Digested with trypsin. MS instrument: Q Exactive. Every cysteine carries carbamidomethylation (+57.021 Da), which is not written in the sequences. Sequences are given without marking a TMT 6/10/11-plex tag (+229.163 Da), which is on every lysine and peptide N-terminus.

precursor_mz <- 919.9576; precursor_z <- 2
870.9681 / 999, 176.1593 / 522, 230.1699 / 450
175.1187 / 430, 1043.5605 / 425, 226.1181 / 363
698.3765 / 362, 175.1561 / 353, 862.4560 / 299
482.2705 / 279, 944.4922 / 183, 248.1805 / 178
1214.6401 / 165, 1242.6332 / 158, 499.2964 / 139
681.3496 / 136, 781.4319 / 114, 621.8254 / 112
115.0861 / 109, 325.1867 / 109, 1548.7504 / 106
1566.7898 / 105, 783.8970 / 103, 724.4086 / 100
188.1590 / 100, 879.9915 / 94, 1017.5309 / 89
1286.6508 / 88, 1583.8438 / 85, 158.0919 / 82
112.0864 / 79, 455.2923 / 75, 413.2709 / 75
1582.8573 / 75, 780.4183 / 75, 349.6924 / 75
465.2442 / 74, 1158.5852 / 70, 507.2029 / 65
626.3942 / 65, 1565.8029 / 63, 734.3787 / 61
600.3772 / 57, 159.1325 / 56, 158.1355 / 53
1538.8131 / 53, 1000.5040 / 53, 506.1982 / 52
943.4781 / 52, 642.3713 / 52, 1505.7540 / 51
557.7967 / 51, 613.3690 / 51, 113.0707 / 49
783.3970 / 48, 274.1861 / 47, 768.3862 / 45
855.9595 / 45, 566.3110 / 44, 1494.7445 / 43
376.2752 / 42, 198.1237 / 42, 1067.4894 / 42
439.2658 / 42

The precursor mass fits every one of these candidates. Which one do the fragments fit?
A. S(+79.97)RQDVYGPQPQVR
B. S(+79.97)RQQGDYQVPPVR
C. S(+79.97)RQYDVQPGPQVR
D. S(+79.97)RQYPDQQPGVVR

A, i.e. S(+79.97)RQDVYGPQPQVR. Count of matched b and y ions: 9 for A, 4 for B, 6 for C and 4 for D.

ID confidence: firm, 99%
Peak assignments: y1 (175.1187), y2 (274.1861), y4 (499.2964), y6 (724.4086), y7 (781.4319), y8 (944.4922), y9 (1043.5605), y10 (1158.5852), y11 (1286.6508), y1-NH3 (158.0919), y4-NH3 (482.2705), b2-H3PO4 (455.2923), b4-H3PO4 (698.3765), b7-H3PO4 (1017.5309), b8-H3PO4²⁺ (557.7967), b9-H3PO4 (1242.6332), b9-H3PO4²⁺ (621.8254), b11-H3PO4²⁺ (734.3787), p-H3PO4²⁺ (870.9681), int. PQ-CO (198.1237), int. PQ (226.1181), int. PQV (325.1867), imm R-NH3 (112.0864), intact tag (230.1699)